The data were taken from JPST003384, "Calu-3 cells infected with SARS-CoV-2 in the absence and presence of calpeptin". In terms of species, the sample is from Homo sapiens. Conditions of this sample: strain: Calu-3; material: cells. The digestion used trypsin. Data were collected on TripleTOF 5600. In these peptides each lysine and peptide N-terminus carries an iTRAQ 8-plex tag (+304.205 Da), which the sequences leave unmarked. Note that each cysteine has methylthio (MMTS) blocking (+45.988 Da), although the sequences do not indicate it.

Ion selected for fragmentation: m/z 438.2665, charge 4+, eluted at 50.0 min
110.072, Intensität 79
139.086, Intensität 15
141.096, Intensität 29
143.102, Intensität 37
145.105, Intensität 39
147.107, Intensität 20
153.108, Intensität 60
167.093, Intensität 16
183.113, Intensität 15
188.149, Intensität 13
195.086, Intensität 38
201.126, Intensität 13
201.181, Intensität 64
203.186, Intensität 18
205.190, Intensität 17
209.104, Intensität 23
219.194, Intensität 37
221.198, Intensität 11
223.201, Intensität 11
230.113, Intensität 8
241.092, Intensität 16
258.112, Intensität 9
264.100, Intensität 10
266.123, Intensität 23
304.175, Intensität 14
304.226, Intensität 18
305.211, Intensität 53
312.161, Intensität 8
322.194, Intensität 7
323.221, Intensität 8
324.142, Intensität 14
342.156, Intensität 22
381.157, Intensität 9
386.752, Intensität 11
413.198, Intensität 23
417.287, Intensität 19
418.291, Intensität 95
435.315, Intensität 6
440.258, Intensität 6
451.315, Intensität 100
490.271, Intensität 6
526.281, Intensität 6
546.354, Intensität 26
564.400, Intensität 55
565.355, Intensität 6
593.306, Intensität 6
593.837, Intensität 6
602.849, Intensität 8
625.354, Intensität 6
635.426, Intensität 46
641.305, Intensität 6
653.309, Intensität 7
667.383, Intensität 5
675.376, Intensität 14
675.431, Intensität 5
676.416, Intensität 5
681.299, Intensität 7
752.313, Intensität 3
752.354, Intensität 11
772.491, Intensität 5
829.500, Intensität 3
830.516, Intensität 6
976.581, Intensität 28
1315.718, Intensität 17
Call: LQEVFGHAIK [very strong]
Mods: only the fixed ones
Formula: C67[13C]14H132N20[15N]2O20
Calculated monoisotopic mass: 1749.0399 Da
Bond coverage: 8 of 9
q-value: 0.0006
Organism: Homo sapiens
Residues whose order the peaks leave open: E3-V4
What each peak is: y1 +K = 451.315; y2 +I = 564.400; y3 +A = 635.426; y4 +H = 772.491; y4^2 = 386.752; y5 +G = 829.500; y6 +F = 976.581; y8^2 +EV = 602.849; b1 +L = 418.291; b2 +Q = 546.354; b8^2 = 593.837; y9-17 = 1315.718; int GHA = 266.123; int FGH = 342.156; immonium H = 110.072; tag ion = 305.211